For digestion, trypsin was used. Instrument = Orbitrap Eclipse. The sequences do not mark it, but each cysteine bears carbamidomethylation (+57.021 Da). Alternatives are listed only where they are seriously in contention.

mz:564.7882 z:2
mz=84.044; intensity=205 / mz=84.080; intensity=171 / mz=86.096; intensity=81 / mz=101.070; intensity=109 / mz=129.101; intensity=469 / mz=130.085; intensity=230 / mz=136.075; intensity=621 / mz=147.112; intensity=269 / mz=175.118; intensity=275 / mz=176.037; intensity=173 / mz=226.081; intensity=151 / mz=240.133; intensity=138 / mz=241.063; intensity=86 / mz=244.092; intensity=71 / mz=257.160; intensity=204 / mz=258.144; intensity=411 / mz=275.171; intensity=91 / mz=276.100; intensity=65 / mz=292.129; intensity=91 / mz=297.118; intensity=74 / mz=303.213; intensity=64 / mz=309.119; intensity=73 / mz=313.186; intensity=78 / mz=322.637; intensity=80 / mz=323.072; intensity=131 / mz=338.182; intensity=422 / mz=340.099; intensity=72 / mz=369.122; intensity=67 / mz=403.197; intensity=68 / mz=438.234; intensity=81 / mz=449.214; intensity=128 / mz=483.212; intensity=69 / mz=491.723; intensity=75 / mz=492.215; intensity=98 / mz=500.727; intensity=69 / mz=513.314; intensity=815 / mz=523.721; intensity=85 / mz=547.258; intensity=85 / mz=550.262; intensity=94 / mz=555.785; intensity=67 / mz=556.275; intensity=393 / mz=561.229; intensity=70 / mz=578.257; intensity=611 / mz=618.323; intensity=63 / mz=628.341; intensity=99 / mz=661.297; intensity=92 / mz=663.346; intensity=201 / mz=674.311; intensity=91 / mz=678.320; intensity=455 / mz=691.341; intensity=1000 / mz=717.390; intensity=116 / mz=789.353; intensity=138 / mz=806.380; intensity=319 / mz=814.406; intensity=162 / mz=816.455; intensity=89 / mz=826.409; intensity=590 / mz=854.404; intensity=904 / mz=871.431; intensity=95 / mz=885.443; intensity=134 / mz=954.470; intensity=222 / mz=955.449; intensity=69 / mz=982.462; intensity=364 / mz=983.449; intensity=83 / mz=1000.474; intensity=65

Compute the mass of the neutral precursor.
(m/z − 1.00728) × 2 = 1127.562 Da.

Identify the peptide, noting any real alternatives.
1. RYEELYQK	confident

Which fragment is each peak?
{"691.341": "b5", "854.404": "b6", "136.075": "immonium Y", "578.257": "b4", "826.409": "a6", "129.101": "y1-H2O", "258.144": "y2-NH3", "556.275": "precursor-NH3^2", "982.462": "b7", "147.112": "y1", "130.085": "y1-NH3", "954.470": "a7", "84.044": "immonium E-H2O", "257.160": "y2-H2O", "663.346": "a5", "84.080": "immonium K-NH3", "449.214": "b3", "101.070": "immonium Q", "550.262": "a4", "674.311": "b5-NH3", "275.171": "y2", "292.129": "internal YQ", "438.234": "y3", "86.096": "immonium L/I", "561.229": "b4-NH3", "555.785": "precursor-H2O^2"}

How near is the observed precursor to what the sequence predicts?
That is an error of +0.6 ppm, since the calculated m/z is 564.7878.

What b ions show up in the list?
b3, b4, b5, b6 and b7.